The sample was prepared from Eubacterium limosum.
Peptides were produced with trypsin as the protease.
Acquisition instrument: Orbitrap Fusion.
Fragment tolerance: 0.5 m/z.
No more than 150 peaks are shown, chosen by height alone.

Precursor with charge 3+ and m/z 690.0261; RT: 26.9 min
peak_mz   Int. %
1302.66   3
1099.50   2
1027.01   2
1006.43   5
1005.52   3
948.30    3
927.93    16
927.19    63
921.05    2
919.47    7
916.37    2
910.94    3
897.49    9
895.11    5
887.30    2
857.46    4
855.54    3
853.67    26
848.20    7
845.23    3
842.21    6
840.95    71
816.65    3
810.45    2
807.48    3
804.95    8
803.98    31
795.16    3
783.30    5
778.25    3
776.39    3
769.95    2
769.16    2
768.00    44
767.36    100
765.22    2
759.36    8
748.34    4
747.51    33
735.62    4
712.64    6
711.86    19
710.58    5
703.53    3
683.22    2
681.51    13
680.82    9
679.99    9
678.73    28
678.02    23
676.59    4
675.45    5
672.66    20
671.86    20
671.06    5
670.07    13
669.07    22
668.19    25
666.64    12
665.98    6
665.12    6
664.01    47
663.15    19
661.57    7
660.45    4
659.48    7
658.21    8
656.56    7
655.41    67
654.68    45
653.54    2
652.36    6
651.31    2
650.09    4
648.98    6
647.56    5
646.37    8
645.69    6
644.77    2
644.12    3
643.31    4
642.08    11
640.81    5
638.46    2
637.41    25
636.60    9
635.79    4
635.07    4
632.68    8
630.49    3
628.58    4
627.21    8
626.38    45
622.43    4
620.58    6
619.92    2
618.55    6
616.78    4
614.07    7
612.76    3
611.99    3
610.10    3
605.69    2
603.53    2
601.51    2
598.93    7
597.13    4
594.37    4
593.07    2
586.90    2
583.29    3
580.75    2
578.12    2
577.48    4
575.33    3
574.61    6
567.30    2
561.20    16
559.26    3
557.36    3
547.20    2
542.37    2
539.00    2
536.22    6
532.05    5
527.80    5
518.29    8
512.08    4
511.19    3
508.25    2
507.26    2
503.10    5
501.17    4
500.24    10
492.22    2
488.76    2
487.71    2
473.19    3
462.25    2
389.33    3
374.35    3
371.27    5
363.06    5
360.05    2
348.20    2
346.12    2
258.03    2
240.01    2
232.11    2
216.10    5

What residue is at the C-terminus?
Arginine (R)

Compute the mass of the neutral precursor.
2067.056 Da, found by subtracting 1.00728 from the m/z and multiplying the difference by 3.

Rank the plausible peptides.
SQM(ox)VLALGVVHSGQAAEAQR
ID confidence: very strong
Not ruled out: -

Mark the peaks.
ion	m/z
b(2)	216.10
b(3)	363.06
b(4)	462.25
b(5)	575.33
y(13)++	655.41
y(14)++	711.86
y(15)++	747.51
b(7)	759.36
y(16)++	803.98
y(17)++	853.67
b(9)-H2O	897.49
y(18)++	927.19

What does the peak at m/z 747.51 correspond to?
m/z 747.51, ion y(15)++, the last 15 residues (ALGVVHSGQAAEAQR), charge 2+.

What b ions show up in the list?
b2, b3, b4, b5 and b7.

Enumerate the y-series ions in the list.
y13, y14, y15, y16, y17 and y18.

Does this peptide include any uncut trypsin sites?
It has none.